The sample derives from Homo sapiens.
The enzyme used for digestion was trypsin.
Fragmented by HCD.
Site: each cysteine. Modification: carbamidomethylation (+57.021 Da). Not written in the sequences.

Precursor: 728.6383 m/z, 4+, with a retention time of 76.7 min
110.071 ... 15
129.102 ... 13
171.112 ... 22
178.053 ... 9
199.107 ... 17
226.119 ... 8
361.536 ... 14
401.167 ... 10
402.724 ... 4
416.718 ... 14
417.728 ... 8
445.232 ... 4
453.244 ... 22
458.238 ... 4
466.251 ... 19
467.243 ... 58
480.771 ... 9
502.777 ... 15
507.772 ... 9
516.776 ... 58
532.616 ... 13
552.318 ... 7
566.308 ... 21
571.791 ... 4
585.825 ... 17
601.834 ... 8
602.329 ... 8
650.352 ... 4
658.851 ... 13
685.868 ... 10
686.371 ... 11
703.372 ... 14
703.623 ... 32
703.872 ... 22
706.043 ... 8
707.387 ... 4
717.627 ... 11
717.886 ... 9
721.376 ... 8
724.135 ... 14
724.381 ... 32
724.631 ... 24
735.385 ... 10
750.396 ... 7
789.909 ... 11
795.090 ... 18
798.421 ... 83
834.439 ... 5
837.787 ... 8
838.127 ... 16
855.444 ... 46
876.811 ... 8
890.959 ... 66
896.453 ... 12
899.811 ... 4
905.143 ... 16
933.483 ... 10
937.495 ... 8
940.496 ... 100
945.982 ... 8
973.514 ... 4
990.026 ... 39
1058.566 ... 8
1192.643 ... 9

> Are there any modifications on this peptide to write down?
No, none.

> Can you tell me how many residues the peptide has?
Its length is 26 residues.

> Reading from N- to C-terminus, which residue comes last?
Arginine, symbol R.

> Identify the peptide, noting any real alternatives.
TPSDKPVAHVVANPQAEGQLQWLNRR
Match confidence: 0.99

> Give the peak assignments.
585.825 = y9++; 650.352 = y10++; 685.868 = y11++; 798.421 = y13++; 532.616 = y13+++; 855.444 = y14++; 890.959 = y15++; 940.496 = y16++; 990.026 = y17++; 1058.566 = y18++; 706.043 = y18+++; 795.090 = y21+++; 837.787 = y22+++; 905.143 = y24+++; 937.495 = y25+++; 703.372 = y25++++; 199.107 = b2+; 401.167 = b4+; 933.483 = b9+; 467.243 = b9++; 516.776 = b10++; 566.308 = b11++; 601.834 = b12++; 658.851 = b13++; 707.387 = b14++; 789.909 = y13-NH3++; 458.238 = b9-H2O++; 507.772 = b10-H2O++; 171.112 = a2+; 724.135 = precursor-H2O++++; 724.381 = precursor-NH3++++; 226.119 = internal PQ; 110.071 = imm H; 686.371 = y11++ M+1; 703.623 = y25++++ M+1; 703.872 = y25++++ M+2; 724.631 = precursor-NH3++++ M+1; 838.127 = y22+++ M+1